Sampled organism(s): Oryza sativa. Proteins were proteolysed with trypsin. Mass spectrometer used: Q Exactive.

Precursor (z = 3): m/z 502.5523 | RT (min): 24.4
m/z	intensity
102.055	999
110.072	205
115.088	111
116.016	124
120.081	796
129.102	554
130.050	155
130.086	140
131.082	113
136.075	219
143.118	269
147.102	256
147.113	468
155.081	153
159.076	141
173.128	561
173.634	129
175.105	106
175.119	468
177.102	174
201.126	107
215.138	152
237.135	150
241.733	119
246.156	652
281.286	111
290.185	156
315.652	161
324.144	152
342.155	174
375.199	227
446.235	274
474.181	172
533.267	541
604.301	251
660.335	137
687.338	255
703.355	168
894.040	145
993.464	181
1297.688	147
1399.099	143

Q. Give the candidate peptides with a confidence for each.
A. GFHVDGC(+57.02)EASAEAR
Confidence: 0.99
Could also be: none close

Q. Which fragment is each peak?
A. imm. E = 102.055, imm. F = 120.081, y2 = 246.156, y5 = 533.267, y1 = 175.119, y4 = 446.235, y6 = 604.301, y3 = 375.199, imm. H = 110.072, b3 = 342.155, a2 = 177.102, b3-H2O = 324.144

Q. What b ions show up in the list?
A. b3.